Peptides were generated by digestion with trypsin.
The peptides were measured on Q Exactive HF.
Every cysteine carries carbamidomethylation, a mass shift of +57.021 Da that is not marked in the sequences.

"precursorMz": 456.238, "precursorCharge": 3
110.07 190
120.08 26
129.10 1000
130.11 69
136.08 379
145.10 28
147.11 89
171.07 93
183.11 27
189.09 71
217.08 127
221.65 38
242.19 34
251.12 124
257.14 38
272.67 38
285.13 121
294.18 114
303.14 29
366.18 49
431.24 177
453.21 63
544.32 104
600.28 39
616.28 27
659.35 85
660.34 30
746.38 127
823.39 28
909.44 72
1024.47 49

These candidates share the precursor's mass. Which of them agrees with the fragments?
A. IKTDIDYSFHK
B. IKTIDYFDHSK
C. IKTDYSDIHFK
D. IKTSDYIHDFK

Option C: IKTDYSDIHFK. Match counts for b and y ions: 5 for A, 3 for B, 11 for C and 5 for D.

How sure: secure, 99%
Fragment ions: {"H immonium": 110.07, "F immonium": 120.08, "Y immonium": 136.08, "y1": 147.11, "internal-TD-CO": 189.09, "internal-TD": 217.08, "b2": 242.19, "internal-HF-CO": 257.14, "y4++": 272.67, "internal-HF": 285.13, "y2": 294.18, "internal-DIH": 366.18, "y3": 431.24, "internal-SDIH": 453.21, "y4": 544.32, "y5": 659.35, "y6": 746.38, "b7": 823.39, "y7": 909.44, "y8": 1024.47}